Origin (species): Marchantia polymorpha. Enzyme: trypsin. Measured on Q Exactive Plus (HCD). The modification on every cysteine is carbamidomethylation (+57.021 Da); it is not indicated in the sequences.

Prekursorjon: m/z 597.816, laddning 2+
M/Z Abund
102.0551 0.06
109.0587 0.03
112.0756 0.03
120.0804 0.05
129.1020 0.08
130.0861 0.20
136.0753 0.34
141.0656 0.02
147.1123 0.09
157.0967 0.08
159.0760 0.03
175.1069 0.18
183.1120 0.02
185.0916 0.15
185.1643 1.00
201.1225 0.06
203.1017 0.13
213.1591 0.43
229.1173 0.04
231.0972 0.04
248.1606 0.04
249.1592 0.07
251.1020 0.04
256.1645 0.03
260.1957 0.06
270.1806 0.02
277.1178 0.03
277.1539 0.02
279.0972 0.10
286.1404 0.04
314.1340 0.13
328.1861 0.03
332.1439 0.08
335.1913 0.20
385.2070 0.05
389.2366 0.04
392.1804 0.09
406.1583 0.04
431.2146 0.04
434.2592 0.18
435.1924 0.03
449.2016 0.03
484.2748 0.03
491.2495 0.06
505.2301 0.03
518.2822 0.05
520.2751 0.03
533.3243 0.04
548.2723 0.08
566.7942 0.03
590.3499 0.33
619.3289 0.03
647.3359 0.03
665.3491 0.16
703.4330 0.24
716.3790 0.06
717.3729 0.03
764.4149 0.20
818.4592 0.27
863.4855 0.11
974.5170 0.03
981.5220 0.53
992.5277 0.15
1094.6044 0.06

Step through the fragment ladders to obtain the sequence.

For precursor m/z 597.816 and charge 2+: neutral mass 1193.617 Da.

y series (read from the C-terminus; start 19.018, water plus a proton):
y1 147.1123: +128.0945 = K
y2 260.1957: +113.0834 = L/I
y3 389.2366: +129.0409 = perhaps E
y4 518.2822: +129.0456 = E
y5 665.3491: +147.0669 = F
y6 764.4149: +99.0658 = V
y7 863.4855: +99.0706 = V
y8 992.5277: +129.0422 = E
Intact peptide (MH+) less the final y ion: 202.10 = maybe A + M, or T + T; order not shown

b ladder, starting at 1.007 for a proton, read from the N-terminus:
b2 203.1017: +202.0944 = maybe A + M, or T + T; order not shown
b3 332.1439: +129.0422 = E
b4 431.2146: +99.0707 = V

Combined: <gap 202.0944>EVVFE<gap 129.0409>LK. These steps give only the mass of each gap. I and L are not distinguished.

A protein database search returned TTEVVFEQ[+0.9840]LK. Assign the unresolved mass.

202.0944 = TT (calculated 202.095)
129.0409 = Q[+0.9840] (calculated 129.043)
Whole peptide: calculated 1193.618 Da, measured 1193.617.

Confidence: 0.99
Fragment annotation: 102.0551: imm. E | 120.0804: imm. F | 129.1020: y1-H2O+ | 130.0861: y1-NH3+ | 147.1123: y1+ | 175.1069: a2+ | 185.0916: b2-H2O+ | 203.1017: b2+ | 260.1957: y2+ | 314.1340: b3-H2O+ | 328.1861: EVV internal | 332.1439: b3+ | 389.2366: y3+ | 406.1583: FEQ[+0.9840] internal | 431.2146: b4+ | 505.2301: VFEQ[+0.9840] internal | 518.2822: y4+ | 647.3359: y5-H2O+ | 665.3491: y5+ | 764.4149: y6+ | 863.4855: y7+ | 974.5170: y8-H2O+ | 992.5277: y8+